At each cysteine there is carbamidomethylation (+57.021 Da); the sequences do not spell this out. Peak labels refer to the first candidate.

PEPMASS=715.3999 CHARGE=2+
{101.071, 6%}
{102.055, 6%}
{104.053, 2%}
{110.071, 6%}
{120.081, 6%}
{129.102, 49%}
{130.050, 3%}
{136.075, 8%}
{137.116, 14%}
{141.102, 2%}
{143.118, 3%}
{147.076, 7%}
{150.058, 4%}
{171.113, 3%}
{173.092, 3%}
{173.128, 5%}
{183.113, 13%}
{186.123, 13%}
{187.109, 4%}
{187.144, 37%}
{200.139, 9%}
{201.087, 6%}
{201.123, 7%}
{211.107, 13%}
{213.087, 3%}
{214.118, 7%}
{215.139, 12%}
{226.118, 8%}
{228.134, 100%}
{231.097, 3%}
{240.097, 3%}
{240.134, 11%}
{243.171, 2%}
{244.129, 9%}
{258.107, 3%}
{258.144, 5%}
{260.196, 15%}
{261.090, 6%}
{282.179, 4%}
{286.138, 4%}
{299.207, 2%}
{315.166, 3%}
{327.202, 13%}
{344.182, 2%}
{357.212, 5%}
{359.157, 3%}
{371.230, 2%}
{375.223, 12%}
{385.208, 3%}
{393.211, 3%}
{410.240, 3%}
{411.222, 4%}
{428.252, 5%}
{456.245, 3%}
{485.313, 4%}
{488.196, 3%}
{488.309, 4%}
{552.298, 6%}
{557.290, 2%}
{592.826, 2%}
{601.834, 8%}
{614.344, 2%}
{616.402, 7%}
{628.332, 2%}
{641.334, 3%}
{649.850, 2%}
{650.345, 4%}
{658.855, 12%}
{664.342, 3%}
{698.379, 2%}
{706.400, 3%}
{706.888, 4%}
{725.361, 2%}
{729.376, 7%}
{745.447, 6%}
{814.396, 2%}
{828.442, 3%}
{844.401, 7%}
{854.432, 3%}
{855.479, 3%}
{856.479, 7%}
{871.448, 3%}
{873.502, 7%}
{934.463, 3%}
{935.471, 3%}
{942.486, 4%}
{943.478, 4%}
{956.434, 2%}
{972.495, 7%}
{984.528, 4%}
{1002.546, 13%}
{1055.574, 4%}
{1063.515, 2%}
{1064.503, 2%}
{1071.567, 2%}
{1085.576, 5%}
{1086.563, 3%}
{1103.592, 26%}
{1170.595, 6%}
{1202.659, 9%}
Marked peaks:
260.196 → y2 +KL
375.223 → y3 +D
488.309 → y4 +I
616.402 → y5 +K
745.447 → y6 +E
873.502 → y7 +Q
1002.546 → y8 +E
1103.592 → y9 +T
552.298 → y9²⁺
1202.659 → y10 +V
601.834 → y10²⁺
658.855 → y11²⁺ +N
228.134 → b2 +LN
327.202 → b3 +V
428.252 → b4 +T
557.290 → b5 +E
814.396 → b7 +QE
942.486 → b8 +K
1055.574 → b9 +I
1170.595 → b10 +D
649.850 → b11²⁺ +K
243.171 → y2-NH3
357.212 → y3-H2O
856.479 → y7-NH3
984.528 → y8-H2O
1085.576 → y9-H2O
1086.563 → y9-NH3
592.826 → y10-H2O²⁺
650.345 → y11-NH3²⁺
211.107 → b2-NH3
410.240 → b4-H2O
411.222 → b4-NH3
641.334 → b11-NH3²⁺
200.139 → a2
299.207 → a3
706.888 → precursor-NH3²⁺
173.128 → internal VT-CO
183.113 → internal VT-H2O
186.123 → internal NV-CO
201.123 → internal VT
213.087 → internal TE-H2O
214.118 → internal NV
231.097 → internal TE
240.097 → internal EQ-H2O
240.134 → internal EK-H2O
244.129 → internal DK
258.107 → internal EQ
258.144 → internal EK
315.166 → internal NVT
359.157 → internal TEQ
371.230 → internal EKI
488.196 → internal TEQE
101.071 → immonium Q
102.055 → immonium E
Sequence: LNVTEQEKIDKL
Certainty: secure
PTMs: none; Elemental formula: C62H108N16O22; Theoretical neutral mass: 1428.7824 Da; Precursor mass error: +2.0 ppm; Share of listed intensity explained: 62%; Protein: Alpha-enolase (ENO1, P06733); Neutral mass: 1428.785 Da; Order taken from the database: none

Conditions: Organism of origin: Homo sapiens. The study combines limited proteolysis with SILAC to find proteins whose conformation differs between the non-tumorigenic breast epithelial cell line MCF-10A and the breast cancer cell line MCF-7. Lysates from the two labelled cell lines were mixed and digested either with proteinase K then trypsin, or with trypsin alone. MCF-7 versus MCF-7 mixes served as a null control. Experimental condition: material: cell lysate; method: SILAC, Q Exactive; silac pair: MCF-10A vs MCF-7. Fragmentation by HCD.